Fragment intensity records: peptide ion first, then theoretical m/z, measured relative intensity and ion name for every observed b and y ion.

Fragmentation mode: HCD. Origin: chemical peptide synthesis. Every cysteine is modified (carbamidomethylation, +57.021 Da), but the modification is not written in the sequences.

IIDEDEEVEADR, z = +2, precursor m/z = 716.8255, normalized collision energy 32
175.12; 19% = y1
227.18; 17% = b2
290.15; 2% = y2
342.20; 10% = b3
361.18; 11% = y3
471.24; 1% = b4
490.23; 14% = y4
586.27; 1% = b5
589.29; 15% = y5
718.34; 14% = y6
847.38; 21% = y7
962.41; 25% = y8
1091.45; 21% = y9
1206.48; 100% = y10
1319.56; 12% = y11

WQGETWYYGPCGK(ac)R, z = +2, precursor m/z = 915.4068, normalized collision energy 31
175.12; 11% = y1
315.15; 29% = b2
345.22; 1% = y2
372.17; 9% = b3
402.25; 8% = y3
501.21; 6% = b4
562.28; 2% = y4
602.26; 4% = b5
659.33; 27% = y5
716.35; 97% = y6
822.37; 1% = y13^2
879.41; 100% = y7
1042.48; 88% = y8
1228.56; 54% = y9
1329.60; 45% = y10
1458.65; 7% = y11
1515.67; 81% = y12
1643.73; 5% = y13

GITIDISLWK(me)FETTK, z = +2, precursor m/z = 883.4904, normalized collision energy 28
147.11; 10% = y1
171.11; 10% = b2
248.16; 12% = y2
272.16; 80% = b3
500.27; 39% = b5
633.86; 35% = y10^2
700.39; 10% = b7
767.43; 34% = y6
798.44; 81% = y13^2
953.51; 55% = y7
1066.59; 30% = y8
1153.63; 100% = y9
1266.71; 38% = y10
1288.73; 14% = b11
1381.74; 80% = y11

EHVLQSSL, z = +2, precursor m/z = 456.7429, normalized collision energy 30
110.07; 31% = imm(H)
132.10; 79% = y1
219.13; 63% = y2
267.11; 56% = b2
304.16; 6% = b5^2
347.68; 6% = b6^2
366.18; 100% = b3
479.26; 60% = b4
607.32; 47% = b5
694.35; 28% = b6
781.38; 11% = b7

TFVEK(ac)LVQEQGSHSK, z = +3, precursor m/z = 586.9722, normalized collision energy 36
147.11; 49% = y1
234.14; 26% = y2
249.12; 100% = b2
348.19; 15% = b3
371.20; 38% = y3
458.24; 12% = y4
477.23; 12% = b4
515.26; 50% = y5
643.32; 44% = y6
647.34; 14% = b5
760.42; 10% = b6
772.36; 66% = y7
900.42; 68% = y8
999.49; 87% = y9
1112.57; 62% = y10

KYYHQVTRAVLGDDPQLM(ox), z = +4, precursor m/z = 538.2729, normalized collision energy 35
166.05; 100% = y1
279.14; 29% = y2
292.17; 2% = b2
296.65; 1% = b4^2
360.68; 3% = b5^2
453.92; 2% = b11^3
455.23; 2% = b3
504.25; 2% = y4
511.27; 4% = b13^3
538.79; 10% = b8^2
549.61; 18% = b14^3
574.30; 3% = b9^2
581.97; 2% = b15^3
592.29; 5% = b4
623.84; 9% = b10^2
680.38; 7% = b11^2
708.89; 1% = b12^2
720.35; 3% = b5
766.40; 10% = b13^2
823.92; 51% = b14^2
872.44; 4% = b15^2
936.47; 5% = b16^2

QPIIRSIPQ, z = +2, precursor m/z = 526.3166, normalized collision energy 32
147.08; 18% = y1
226.12; 1% = b2
244.13; 100% = y2
339.20; 3% = b3
357.21; 1% = y3
453.28; 7% = b8^2
462.29; 2% = y8^2
600.35; 7% = y5
713.43; 8% = y6
808.50; 3% = b7
826.51; 24% = y7
905.56; 2% = b8
923.57; 3% = y8

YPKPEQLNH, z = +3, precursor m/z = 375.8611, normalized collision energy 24
156.08; 12% = y1
270.12; 6% = y2
369.18; 13% = y6^2
372.19; 2% = b6^2
383.20; 8% = y3
433.23; 19% = y7^2
481.76; 100% = y8^2
511.26; 6% = y4
615.31; 1% = b5
640.30; 2% = y5
737.36; 73% = y6

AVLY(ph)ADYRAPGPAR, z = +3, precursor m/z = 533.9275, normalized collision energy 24
171.11; 11% = b2
284.20; 2% = b3
444.25; 15% = y8^2
497.28; 2% = y5
501.76; 1% = y9^2
527.23; 1% = b4
537.28; 6% = y10^2
658.79; 25% = y11^2
713.29; 1% = b6
715.33; 100% = y12^2
764.87; 2% = y13^2

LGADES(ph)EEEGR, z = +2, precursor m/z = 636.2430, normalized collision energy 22
171.11; 45% = b2
175.12; 10% = y1
232.14; 54% = y2
242.15; 31% = b3
357.18; 64% = b4
361.18; 35% = y3
458.16; 7% = y7^2
486.22; 30% = b5
490.23; 31% = y4
515.67; 15% = y8^2
551.19; 100% = y9^2
579.70; 71% = y10^2
619.27; 29% = y5
786.27; 72% = y6
911.30; 10% = b8
915.31; 30% = y7
1030.34; 70% = y8
1040.35; 18% = b9
1101.37; 22% = y9
1158.39; 47% = y10

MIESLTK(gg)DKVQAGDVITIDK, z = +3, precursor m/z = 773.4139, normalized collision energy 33
147.11; 88% = y1
245.13; 96% = b2
262.14; 89% = y2
374.17; 40% = b3
375.22; 51% = y3
476.27; 100% = y4
530.29; 20% = y10^2
589.36; 39% = y5
688.42; 30% = y6
860.47; 60% = y8
872.98; 80% = y15^2
929.52; 34% = y16^2
931.51; 58% = y9
973.03; 62% = y17^2
1029.05; 46% = b18^2
1037.55; 89% = y18^2
1059.57; 54% = y10

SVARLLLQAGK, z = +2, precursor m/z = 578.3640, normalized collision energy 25
147.11; 30% = y1
187.11; 15% = b2
204.13; 73% = y2
275.17; 78% = y3
377.25; 5% = b7^2
403.23; 36% = y4
414.25; 5% = b4
441.28; 18% = b8^2
476.80; 22% = b9^2
485.31; 13% = y9^2
516.31; 35% = y5
629.40; 7% = y6
640.41; 47% = b6
742.48; 6% = y7
753.50; 56% = b7
881.56; 83% = b8
952.59; 100% = b9
969.62; 6% = y9
1009.62; 61% = b10

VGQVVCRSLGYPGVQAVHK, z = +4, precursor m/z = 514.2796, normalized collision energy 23
147.11; 4% = y1
157.10; 20% = b2
284.17; 4% = y2
285.16; 36% = b3
291.67; 4% = y5^2
341.21; 2% = y6^2
383.24; 2% = y3
384.22; 11% = b4
418.24; 87% = y8^2
454.28; 9% = y4
471.27; 18% = y13^3
483.29; 2% = b5
499.77; 7% = y9^2
500.27; 7% = b9^2
524.61; 16% = y14^3
528.29; 16% = y10^2
528.78; 13% = b10^2
557.63; 53% = y15^3
582.34; 20% = y5
584.83; 2% = y11^2
590.65; 69% = y16^3
610.32; 9% = b11^2
628.34; 16% = y12^2
633.34; 38% = y17^3
652.35; 100% = y18^3
681.40; 4% = y6
687.35; 16% = b13^2
738.43; 11% = y7
786.41; 11% = y14^2
835.48; 38% = y8
835.94; 16% = y15^2
885.48; 16% = y16^2
885.97; 9% = b17^2
886.46; 4% = b8
1055.56; 2% = y10
1056.56; 4% = b10